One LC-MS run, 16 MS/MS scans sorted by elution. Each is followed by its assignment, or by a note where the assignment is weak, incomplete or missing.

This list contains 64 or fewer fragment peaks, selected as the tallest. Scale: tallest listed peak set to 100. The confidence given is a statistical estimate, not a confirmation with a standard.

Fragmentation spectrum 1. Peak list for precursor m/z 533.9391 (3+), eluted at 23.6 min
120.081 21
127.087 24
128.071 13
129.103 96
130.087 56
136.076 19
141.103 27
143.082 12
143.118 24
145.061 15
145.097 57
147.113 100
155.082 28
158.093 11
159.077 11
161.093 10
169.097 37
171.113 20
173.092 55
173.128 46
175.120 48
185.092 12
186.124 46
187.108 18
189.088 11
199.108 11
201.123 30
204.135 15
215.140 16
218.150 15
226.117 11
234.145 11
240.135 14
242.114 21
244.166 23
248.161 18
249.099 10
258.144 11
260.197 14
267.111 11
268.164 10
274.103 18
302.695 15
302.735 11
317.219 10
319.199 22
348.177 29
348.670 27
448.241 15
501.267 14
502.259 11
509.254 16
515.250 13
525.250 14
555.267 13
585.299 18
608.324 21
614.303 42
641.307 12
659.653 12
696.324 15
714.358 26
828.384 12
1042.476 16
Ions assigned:
- y1, 147.11
- y2, 248.16
- y3, 319.20
- y4, 448.24
- y5, 585.30
- y7, 828.38
- y9, 1042.48
- y10^2+, 614.30
- y12^2+, 714.36
- b2, 173.09
- b11^2+, 641.31
- y1-18, 129.10
- y1-17, 130.09
- y6-18^2+, 348.18
- y6-17^2+, 348.67
- b2-18, 155.08
- b3-18, 242.11
- a2, 145.10
- internal SIK[+57.0215]D, 501.27
- internal K[+57.0215]DVD, 515.25
ID: ATSIK[+57.0215]DVDQHEATK
Confidence: 0.75
Could also be: nothing close

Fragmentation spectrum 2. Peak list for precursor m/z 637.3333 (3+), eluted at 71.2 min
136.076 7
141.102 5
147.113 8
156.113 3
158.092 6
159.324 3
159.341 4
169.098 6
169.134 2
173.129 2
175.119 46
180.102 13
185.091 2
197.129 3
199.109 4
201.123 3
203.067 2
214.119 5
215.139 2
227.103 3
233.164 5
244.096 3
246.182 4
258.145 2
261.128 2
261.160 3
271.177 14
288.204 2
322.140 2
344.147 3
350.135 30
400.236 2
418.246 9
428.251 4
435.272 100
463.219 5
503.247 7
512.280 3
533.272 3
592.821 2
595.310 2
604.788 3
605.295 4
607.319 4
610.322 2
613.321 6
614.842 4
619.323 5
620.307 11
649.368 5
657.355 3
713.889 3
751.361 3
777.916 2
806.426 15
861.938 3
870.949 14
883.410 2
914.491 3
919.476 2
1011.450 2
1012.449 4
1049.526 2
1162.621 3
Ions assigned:
- y1, 175.12
- y8, 914.49
- y10^2+, 592.82
- y11^2+, 649.37
- y12^2+, 713.89
- y13^2+, 777.92
- y14^2+, 806.43
- y15^2+, 870.95
- y16^2+, 919.48
- y16^3+, 613.32
- b2, 169.10
- y1-17, 158.09
- y15-18^2+, 861.94
- a2, 141.10
ID: APEGQELNRPAEVTLER via the M+1 peak
Confidence: 0.99
Could also be: nothing close
Modified residues: none | Monoisotopic mass: 1907.9701 Da | Share of listed intensity explained: 27%

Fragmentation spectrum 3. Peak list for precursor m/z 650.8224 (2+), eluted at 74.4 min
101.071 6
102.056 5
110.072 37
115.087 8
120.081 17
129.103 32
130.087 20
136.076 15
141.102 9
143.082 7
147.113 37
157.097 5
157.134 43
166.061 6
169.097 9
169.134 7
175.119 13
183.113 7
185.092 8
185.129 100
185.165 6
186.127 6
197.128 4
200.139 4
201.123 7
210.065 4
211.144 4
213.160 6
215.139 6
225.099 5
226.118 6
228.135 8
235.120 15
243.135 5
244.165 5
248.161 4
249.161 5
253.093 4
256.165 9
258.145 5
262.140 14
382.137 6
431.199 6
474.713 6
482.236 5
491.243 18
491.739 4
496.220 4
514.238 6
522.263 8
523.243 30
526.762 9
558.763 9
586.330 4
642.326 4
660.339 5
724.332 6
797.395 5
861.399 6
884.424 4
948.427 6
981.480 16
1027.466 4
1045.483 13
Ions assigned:
- y1, 147.11
- y2, 262.14
- y4, 522.26
- y5, 724.33
- y6, 861.40
- y6^2+, 431.20
- y7, 948.43
- y7^2+, 474.71
- y8, 1045.48
- y8^2+, 523.24
- y9^2+, 558.76
- b2, 185.13
- b3, 256.17
- y1-18, 129.10
- y1-17, 130.09
- y5-64, 660.34
- y6-64, 797.40
- y7-64, 884.42
- y8-64, 981.48
- y8-18, 1027.47
- y8-64^2+, 491.24
- y8-18^2+, 514.24
- y9-64^2+, 526.76
- a2, 157.13
- internal AA-28, 115.09
- internal AP-28, 141.10
- internal AA, 143.08
- internal PS-28, 157.10
- internal AP, 169.10
- internal PS, 185.09
- internal SH, 225.10
- imm. H, 110.07
ID: LAAPSHW[+15.9949]M[+15.9949]LDK
Confidence: 0.75
Could also be: nothing close

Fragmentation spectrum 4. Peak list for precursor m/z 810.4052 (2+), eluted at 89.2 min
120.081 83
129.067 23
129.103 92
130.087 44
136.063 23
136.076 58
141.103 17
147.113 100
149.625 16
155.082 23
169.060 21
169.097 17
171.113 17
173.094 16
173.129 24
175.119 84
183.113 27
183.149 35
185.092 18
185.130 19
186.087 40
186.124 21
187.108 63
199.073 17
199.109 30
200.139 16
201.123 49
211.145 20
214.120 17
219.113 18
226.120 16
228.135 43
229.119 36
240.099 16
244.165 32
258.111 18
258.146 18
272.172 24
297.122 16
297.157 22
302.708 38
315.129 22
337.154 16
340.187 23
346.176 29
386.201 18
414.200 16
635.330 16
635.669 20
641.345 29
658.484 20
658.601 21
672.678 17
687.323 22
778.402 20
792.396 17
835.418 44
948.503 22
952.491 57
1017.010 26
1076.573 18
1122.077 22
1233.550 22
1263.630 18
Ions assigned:
- y1, 175.12
- y5, 641.35
- y6, 778.40
- y7, 835.42
- y8, 948.50
- y9, 1076.57
- b2, 229.12
- b4, 414.20
- a2, 201.12
- a4, 386.20
- internal EQG-18, 297.12
- internal EQG, 315.13
- imm. F, 120.08
ID: VEQGEQLGHAFTFR via the M+1 peak
Confidence: 0.99
Could also be: nothing close
Modified residues: none | Monoisotopic mass: 1617.7900 Da | Share of listed intensity explained: 25%

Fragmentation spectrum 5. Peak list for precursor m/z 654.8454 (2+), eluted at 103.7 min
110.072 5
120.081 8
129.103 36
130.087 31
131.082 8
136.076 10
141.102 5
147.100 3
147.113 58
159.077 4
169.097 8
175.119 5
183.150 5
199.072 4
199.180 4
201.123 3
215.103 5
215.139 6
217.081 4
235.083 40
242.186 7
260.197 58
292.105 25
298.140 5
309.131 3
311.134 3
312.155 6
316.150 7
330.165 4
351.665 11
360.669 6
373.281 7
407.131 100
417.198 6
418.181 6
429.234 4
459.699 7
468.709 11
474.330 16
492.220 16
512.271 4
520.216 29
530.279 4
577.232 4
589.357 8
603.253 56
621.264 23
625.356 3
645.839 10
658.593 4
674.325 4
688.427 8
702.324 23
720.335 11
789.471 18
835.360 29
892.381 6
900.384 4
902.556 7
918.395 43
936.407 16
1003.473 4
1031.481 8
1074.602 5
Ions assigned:
- y1, 147.11
- y2, 260.20
- y3, 373.28
- y4, 474.33
- y5, 589.36
- y6, 688.43
- y7, 789.47
- y8, 902.56
- y10, 1074.60
- b2, 235.08
- b3, 292.11
- b4, 407.13
- b5, 520.22
- b6, 621.26
- b6^2+, 311.13
- b7, 720.34
- b7^2+, 360.67
- b8, 835.36
- b8^2+, 418.18
- b9, 936.41
- b9^2+, 468.71
- y1-18, 129.10
- y1-17, 130.09
- y2-18, 242.19
- b6-18, 603.25
- b7-18, 702.32
- b7-18^2+, 351.67
- b9-18, 918.40
- b9-18^2+, 459.70
- b10-18, 1031.48
- a5, 492.22
- precursor-18^2+, 645.84
- internal DT-18, 199.07
- internal TV, 201.12
- internal VD, 215.10
- internal LT, 215.14
- internal DT, 217.08
- internal TVD-18, 298.14
- internal DLT-18, 312.16
- internal TVD, 316.15
- internal DLT, 330.17
- internal TVDT, 417.20
- internal DLTV, 429.23
- imm. H, 110.07
ID: HN[-17.0265]GDLTVDTIIK
Confidence: 0.75
Could also be: nothing close

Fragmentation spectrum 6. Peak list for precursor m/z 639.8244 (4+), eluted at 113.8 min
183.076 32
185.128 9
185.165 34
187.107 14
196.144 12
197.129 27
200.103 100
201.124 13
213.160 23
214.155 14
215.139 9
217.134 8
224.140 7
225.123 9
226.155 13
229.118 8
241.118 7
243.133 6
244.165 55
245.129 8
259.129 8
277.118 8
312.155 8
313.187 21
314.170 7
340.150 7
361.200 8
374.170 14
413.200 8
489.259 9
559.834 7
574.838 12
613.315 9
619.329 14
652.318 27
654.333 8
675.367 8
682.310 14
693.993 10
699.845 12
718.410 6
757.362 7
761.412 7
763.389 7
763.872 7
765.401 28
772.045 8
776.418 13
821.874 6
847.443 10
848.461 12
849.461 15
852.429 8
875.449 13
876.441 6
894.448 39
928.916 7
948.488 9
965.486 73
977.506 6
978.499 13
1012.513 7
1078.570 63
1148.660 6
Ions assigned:
- y2, 244.17
- y8, 875.45
- y9, 1012.51
- y16^3+, 619.33
- y20^3+, 772.05
- y2-18, 226.16
- y17-17^2+, 977.51
- b2-18, 224.14
- b2-17, 225.12
- b3-17, 340.15
- b6-18, 682.31
- b11-18^2+, 654.33
- b13-18^2+, 763.39
- b13-17^2+, 763.87
- a2, 214.16
- precursor^3+, 852.43
ID: QLDVEDVREIQFAHSSQDLTPK via the M+1 peak
Confidence: 0.55
Could also be: nothing close

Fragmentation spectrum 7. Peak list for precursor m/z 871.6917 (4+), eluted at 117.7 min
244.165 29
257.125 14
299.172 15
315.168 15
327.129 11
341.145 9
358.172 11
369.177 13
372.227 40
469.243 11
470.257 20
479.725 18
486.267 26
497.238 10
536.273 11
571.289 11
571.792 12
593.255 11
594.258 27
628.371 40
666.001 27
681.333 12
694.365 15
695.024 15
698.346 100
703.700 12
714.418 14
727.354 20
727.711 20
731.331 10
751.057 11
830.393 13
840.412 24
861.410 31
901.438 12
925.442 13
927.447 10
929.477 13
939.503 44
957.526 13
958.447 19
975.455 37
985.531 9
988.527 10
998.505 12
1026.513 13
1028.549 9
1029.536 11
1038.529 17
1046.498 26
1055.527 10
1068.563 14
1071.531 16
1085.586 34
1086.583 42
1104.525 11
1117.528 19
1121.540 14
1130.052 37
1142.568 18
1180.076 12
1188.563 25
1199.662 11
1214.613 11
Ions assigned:
- y3, 372.23
- y4, 486.27
- y6, 698.35
- y7, 861.41
- y8, 975.46
- y9, 1046.50
- y10, 1117.53
- y11, 1188.56
- y23^2+, 1130.05
- b10, 1026.51
- y4-17, 469.24
- y23-17^2+, 1121.54
- internal AAN, 257.13
- internal PDN, 327.13
- internal PDGNL, 497.24
ID: VSPDGNLTEIVVPSGAHGSHVAGIAAANYPDNPQK via the M+1 peak
Confidence: 0.90
Could also be: nothing close
Modified residues: none | Monoisotopic mass: 3481.7226 Da | Share of listed intensity explained: 34%

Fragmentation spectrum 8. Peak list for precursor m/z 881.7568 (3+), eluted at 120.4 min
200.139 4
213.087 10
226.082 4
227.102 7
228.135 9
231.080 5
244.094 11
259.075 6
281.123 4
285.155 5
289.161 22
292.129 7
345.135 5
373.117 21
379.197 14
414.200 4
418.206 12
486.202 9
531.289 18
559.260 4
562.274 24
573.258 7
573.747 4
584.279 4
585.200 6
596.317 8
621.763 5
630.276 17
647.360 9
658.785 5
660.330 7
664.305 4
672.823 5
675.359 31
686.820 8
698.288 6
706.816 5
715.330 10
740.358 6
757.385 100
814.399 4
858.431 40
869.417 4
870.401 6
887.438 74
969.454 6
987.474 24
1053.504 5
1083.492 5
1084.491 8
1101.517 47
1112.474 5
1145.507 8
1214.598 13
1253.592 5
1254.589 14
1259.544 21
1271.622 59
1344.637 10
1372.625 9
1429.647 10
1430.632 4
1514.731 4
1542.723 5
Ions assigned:
- y2, 289.16
- y3, 418.21
- y4, 531.29
- y5, 660.33
- y6, 757.39
- y6^2+, 379.20
- y7, 858.43
- y8, 987.47
- y9, 1101.52
- y10, 1214.60
- y11, 1271.62
- b2, 292.13
- b4, 562.27
- b5, 675.36
- b7, 887.44
- b10, 1259.54
- b10^2+, 630.28
- b11, 1372.63
- b11^2+, 686.82
- b12, 1429.65
- b12^2+, 715.33
- b13, 1542.72
- y6-17, 740.36
- y8-18, 969.45
- y9-17, 1084.49
- y11-17, 1254.59
- b7-18, 869.42
- b10-17^2+, 621.76
- b12-17^2+, 706.82
- a5, 647.36
- a11, 1344.64
- internal LN-28, 200.14
- internal PD, 213.09
- internal NE-18, 226.08
- internal PE, 227.10
- internal LN, 228.14
- internal NE, 244.09
- internal GLN, 285.16
- internal DPC[+57.0215], 373.12
- internal GLNE, 414.20
- internal PC[+57.0215]N[+0.9840]I, 486.20
- internal PDPC[+57.0215]N[+0.9840], 585.20
ID: YQNRIPDPC[+57.0215]N[+0.9840]IGLNETPEIENR
Confidence: 0.25
Could also be: nothing close

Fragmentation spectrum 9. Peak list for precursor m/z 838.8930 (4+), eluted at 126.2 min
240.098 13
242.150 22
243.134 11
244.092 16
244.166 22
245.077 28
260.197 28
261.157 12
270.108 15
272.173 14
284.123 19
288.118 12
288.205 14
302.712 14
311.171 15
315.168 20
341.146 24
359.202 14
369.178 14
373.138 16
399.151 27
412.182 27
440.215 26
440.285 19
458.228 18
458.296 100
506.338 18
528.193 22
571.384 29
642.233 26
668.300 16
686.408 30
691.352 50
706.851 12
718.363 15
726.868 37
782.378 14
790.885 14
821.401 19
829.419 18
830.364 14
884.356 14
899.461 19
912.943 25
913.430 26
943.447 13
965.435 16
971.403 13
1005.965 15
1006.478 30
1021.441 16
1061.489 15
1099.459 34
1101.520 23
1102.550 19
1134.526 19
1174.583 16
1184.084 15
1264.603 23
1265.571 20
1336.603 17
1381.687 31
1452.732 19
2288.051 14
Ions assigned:
- y2, 260.20
- y4, 458.30
- y5, 571.38
- y6, 686.41
- y13, 1381.69
- y13^2+, 691.35
- y14, 1452.73
- y14^2+, 726.87
- y15^2+, 790.89
- y17^2+, 912.94
- y19^2+, 1005.97
- y22^2+, 1184.08
- y27^3+, 965.44
- b3, 242.15
- b5, 458.23
- b11, 1099.46
- y4-18, 440.29
- y14-17^2+, 718.36
- y15-17^2+, 782.38
- y20-18^2+, 1061.49
- b4-18, 311.17
- b5-18, 440.22
- internal LE, 243.13
- internal EN, 244.09
- internal DE, 245.08
- internal ASE-18, 270.11
- internal PAD, 284.12
- internal ASE, 288.12
- internal DEQ, 373.14
- internal PADD, 399.15
- internal PADDE, 528.19
- internal PADDEN, 642.23
ID: AVASEPADDENLESVDEQAGGDESHIDIPTLK via the M+1 peak
Confidence: 0.90
Could also be: nothing close
Modified residues: none | Monoisotopic mass: 3350.5274 Da | Share of listed intensity explained: 58%

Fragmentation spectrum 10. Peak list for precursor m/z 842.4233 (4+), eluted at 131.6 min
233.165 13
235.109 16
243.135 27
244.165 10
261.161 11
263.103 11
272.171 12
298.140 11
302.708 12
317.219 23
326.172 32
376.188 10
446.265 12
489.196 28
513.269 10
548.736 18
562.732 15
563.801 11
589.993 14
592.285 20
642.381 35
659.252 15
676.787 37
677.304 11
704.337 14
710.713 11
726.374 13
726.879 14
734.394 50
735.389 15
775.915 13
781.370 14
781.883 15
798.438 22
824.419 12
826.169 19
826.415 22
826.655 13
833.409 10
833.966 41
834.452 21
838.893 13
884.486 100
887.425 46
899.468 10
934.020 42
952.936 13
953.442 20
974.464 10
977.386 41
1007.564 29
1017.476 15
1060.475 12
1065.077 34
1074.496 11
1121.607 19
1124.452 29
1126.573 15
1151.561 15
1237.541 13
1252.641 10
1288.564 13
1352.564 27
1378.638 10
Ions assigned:
- y3, 317.22
- y4, 446.27
- y6, 642.38
- y14^2+, 734.39
- y15^2+, 798.44
- y16^2+, 833.97
- y17^2+, 884.49
- y17^3+, 589.99
- y18^2+, 934.02
- y19^2+, 1007.56
- y20^2+, 1065.08
- y21^2+, 1121.61
- y23^2+, 1252.64
- b5, 513.27
- b9, 977.39
- b9^2+, 489.20
- b10, 1124.45
- b10^2+, 562.73
- b11, 1237.54
- b12, 1352.56
- b12^2+, 676.79
- b19^3+, 704.34
- b12-64, 1288.56
- precursor-64^4+, 826.17
- internal FL-28, 233.17
- internal DF-28, 235.11
- internal FL, 261.16
- internal DF, 263.10
- internal PVE, 326.17
- internal DFL, 376.19
- precursor-64^4+ iso1, 826.42
ID: KPTADDSM[+15.9949]DFLDFVTAKPDRSEVAAPVEVAK via the M+1 peak
Confidence: 0.95
Could also be: nothing close
Modified residues: oxidation on M8 | Monoisotopic mass: 3364.6497 Da | Share of listed intensity explained: 62%

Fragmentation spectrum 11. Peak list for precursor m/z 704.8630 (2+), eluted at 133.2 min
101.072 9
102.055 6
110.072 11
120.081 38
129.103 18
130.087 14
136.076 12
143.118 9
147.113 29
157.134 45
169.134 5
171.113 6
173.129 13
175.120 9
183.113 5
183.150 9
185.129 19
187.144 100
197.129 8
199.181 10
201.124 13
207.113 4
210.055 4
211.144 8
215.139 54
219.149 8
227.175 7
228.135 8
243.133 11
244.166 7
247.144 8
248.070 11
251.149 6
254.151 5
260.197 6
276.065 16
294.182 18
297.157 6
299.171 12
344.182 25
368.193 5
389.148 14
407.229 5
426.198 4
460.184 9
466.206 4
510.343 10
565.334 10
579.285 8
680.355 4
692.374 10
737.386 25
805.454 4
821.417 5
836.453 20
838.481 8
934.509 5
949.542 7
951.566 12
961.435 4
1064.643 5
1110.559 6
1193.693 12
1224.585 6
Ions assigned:
- y1, 147.11
- y2, 294.18
- y5, 565.33
- y6, 680.36
- y7, 737.39
- y8, 836.45
- y9, 949.54
- y11, 1224.59
- b2, 185.13
- b4, 460.18
- y1-18, 129.10
- y1-17, 130.09
- a2, 157.13
- internal IN[+0.9840]C[+57.0215], 389.15
- imm. F, 120.08
ID: AIN[+0.9840]C[+57.0215]LVGDGTIFK
Confidence: 0.98
Could also be: nothing close
Modified residues: deamidation on N3 and carbamidomethylation on C4 | Monoisotopic mass: 1407.7068 Da | Share of listed intensity explained: 34%

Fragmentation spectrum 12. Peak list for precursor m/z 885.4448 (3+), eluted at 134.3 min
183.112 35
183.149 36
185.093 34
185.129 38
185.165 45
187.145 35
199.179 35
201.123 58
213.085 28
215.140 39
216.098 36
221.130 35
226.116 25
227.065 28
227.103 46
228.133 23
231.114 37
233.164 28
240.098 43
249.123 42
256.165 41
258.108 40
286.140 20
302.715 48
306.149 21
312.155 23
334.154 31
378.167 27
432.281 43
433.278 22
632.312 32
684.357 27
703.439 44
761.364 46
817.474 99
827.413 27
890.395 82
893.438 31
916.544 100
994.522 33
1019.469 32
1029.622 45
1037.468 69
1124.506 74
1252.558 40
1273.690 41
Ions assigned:
- y4, 432.28
- y7, 703.44
- y8, 817.47
- y9, 916.54
- y10, 1029.62
- y12, 1273.69
- b5, 632.31
- b6, 761.36
- b7, 890.40
- b8, 1037.47
- b9, 1124.51
- b10, 1252.56
- b8-18, 1019.47
- internal AL, 185.13
- internal TL-28, 187.15
- internal TL, 215.14
- internal SQ, 216.10
ID: VFRNDEEFSQQDEIVNGTLTALK via the M+1 peak
Confidence: 0.99
Could also be: nothing close
Modified residues: none | Monoisotopic mass: 2652.3031 Da | Share of listed intensity explained: 48%

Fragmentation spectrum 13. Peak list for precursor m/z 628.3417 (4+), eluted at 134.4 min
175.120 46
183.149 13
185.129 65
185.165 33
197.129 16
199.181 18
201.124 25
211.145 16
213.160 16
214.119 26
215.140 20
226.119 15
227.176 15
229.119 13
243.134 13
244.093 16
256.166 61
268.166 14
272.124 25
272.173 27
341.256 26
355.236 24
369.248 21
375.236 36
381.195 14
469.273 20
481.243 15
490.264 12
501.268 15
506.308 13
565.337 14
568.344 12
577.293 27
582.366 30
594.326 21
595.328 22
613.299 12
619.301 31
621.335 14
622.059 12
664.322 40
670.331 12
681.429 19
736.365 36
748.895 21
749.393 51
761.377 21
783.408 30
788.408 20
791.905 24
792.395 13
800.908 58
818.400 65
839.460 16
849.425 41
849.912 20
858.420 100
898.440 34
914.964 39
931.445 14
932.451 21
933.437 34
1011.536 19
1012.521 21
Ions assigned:
- y1, 175.12
- y3, 375.24
- y4, 490.26
- y5, 577.29
- y6, 664.32
- y7, 761.38
- y7^2+, 381.20
- y8, 818.40
- y9, 933.44
- y15^2+, 800.91
- y16^2+, 858.42
- y17^2+, 914.96
- b2, 185.13
- b3, 256.17
- b4, 369.25
- b6, 582.37
- b7, 681.43
- y15-18^2+, 791.91
- y15-17^2+, 792.40
- y16-18^2+, 849.43
- y16-17^2+, 849.91
- y19-18^2+, 1012.52
- b6-17, 565.34
- a4, 341.26
- internal IV-28, 185.17
- internal VT, 201.12
- internal IV, 213.16
- internal VN, 214.12
- internal ID, 229.12
- internal PSS, 272.12
- internal AAIV, 355.24
ID: LAAIVNVIDGNRVQIDGPSSDVTR via the M+1 peak
Confidence: 0.99
Could also be: nothing close
Modified residues: none | Monoisotopic mass: 2508.3296 Da | Share of listed intensity explained: 61%

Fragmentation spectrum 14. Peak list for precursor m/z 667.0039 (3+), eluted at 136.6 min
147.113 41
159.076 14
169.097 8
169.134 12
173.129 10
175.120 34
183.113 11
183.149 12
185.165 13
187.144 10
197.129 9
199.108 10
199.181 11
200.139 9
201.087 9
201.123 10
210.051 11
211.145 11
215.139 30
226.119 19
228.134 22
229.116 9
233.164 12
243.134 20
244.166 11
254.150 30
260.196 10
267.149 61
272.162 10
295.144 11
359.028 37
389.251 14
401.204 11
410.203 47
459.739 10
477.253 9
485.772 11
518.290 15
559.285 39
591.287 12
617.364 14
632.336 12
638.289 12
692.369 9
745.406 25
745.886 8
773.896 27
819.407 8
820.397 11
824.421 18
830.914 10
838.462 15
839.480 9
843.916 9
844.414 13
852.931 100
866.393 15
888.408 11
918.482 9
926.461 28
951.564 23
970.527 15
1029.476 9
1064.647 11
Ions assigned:
- y1, 175.12
- y3, 389.25
- y4, 518.29
- y5, 617.36
- y8, 970.53
- y8^2+, 485.77
- y14^2+, 773.90
- y15^2+, 824.42
- y16^2+, 852.93
- y17^2+, 926.46
- b2, 295.14
- b10, 1029.48
- y8-17^2+, 477.25
- y16-18^2+, 843.92
- y16-17^2+, 844.41
- a2, 267.15
- internal GLT-18, 254.15
- internal GLT, 272.16
ID: FFGTGPEGLTPQQVETLR, carrying a sodium ion in place of a proton (+21.982 Da) at an undetermined site
Confidence: 0.90
Could also be: nothing close

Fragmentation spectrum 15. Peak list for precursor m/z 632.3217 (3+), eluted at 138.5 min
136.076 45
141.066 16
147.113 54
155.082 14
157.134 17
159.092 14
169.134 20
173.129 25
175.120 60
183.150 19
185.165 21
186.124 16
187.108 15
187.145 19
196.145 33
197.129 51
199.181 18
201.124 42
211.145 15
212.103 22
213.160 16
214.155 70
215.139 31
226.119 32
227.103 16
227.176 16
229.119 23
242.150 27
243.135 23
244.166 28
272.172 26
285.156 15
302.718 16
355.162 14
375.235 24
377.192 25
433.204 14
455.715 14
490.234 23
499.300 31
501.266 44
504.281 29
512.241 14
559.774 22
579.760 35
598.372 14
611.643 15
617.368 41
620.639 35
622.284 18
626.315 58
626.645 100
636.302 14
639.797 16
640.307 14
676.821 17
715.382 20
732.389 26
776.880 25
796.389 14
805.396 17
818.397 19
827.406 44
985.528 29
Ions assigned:
- y1, 175.12
- y3, 375.24
- y4, 504.28
- y5, 617.37
- y6, 732.39
- y9, 985.53
- y12^2+, 676.82
- y14^2+, 776.88
- y15^2+, 827.41
- b2, 242.15
- y15-18^2+, 818.40
- a2, 214.16
- precursor-18^3+, 626.32
- precursor-17^3+, 626.65
ID: QITSISIEPGVDIEVTR + a calcium ion in place of two protons (+37.947 Da) (site open)
Confidence: 0.90
Could also be: nothing close

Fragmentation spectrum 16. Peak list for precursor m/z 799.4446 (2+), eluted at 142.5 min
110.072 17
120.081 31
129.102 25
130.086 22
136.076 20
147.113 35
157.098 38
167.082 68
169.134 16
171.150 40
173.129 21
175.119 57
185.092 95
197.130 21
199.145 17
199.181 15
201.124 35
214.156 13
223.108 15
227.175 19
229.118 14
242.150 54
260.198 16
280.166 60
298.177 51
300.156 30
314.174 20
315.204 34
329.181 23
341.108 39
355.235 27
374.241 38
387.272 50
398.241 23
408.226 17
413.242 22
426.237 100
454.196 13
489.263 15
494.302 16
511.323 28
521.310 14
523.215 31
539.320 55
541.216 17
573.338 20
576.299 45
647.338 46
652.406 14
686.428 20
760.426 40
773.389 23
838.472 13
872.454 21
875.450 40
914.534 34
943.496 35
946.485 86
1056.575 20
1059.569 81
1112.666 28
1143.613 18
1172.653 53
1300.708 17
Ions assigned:
- y1, 147.11
- y2, 260.20
- y3, 374.24
- y4, 489.26
- y5, 576.30
- y6, 647.34
- y7, 760.43
- y8, 875.45
- y9, 946.49
- y10, 1059.57
- y11, 1172.65
- y12, 1300.71
- b2, 185.09
- b3, 298.18
- b4, 426.24
- b5, 539.32
- b6, 652.41
- b8, 838.47
- y1-18, 129.10
- y1-17, 130.09
- b2-18, 167.08
- b3-18, 280.17
- b4-18, 408.23
- b5-18, 521.31
- a2, 157.10
- a4, 398.24
- a5, 511.32
- internal SL-28, 173.13
- internal LL-28, 199.18
- internal SL, 201.12
- internal LQ-28, 214.16
- internal LL, 227.18
- internal DI, 229.12
- internal LQ, 242.15
- internal LAD, 300.16
- internal SLQ, 329.18
- internal LQL, 355.24
- internal LLAD, 413.24
ID: PSLQLLADIASDNLK
Confidence: 0.99
Could also be: nothing close
Modified residues: none | Monoisotopic mass: 1596.8723 Da | Share of listed intensity explained: 68%

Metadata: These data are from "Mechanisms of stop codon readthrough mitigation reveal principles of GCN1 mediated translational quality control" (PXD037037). The study covers Caenorhabditis elegans and Homo sapiens. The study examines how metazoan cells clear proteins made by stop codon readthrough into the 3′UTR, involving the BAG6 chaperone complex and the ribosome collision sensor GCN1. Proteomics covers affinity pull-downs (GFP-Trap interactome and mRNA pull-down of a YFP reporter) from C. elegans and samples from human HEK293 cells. Protease: trypsin. Fragmentation was carried out by HCD, with Q Exactive HF as the instrument.